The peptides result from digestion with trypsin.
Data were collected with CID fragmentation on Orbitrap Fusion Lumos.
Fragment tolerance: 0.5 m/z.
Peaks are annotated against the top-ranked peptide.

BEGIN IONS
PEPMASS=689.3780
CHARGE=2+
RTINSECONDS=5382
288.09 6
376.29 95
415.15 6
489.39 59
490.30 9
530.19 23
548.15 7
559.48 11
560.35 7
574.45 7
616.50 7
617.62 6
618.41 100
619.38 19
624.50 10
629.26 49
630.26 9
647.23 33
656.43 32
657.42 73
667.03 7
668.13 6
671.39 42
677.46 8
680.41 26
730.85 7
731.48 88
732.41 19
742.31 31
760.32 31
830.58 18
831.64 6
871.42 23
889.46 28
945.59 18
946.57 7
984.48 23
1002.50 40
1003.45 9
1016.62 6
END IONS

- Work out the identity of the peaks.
  376.29 = y(1), 489.39 = y(2), 618.41 = y(3), 731.48 = y(4), 830.58 = y(5), 945.59 = y(6), 1016.62 = y(7), 559.48 = y(8)++, 548.15 = b(5), 647.23 = b(6), 760.32 = b(7), 889.46 = b(8), 1002.50 = b(9), 415.15 = b(4)-H2O, 530.19 = b(5)-H2O, 629.26 = b(6)-H2O, 742.31 = b(7)-H2O, 871.42 = b(8)-H2O, 984.48 = b(9)-H2O, 680.41 = p-H2O++, 490.30 = y(2) iso1, 619.38 = y(3) iso1, 630.26 = b(6)-H2O iso1, 732.41 = y(4) iso1, 831.64 = y(5) iso1, 946.57 = y(6) iso1, 1003.45 = b(9) iso1

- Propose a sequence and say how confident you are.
  EMTADVIELK[TMT6plex], 99%

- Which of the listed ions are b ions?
  b5, b6, b7, b8 and b9.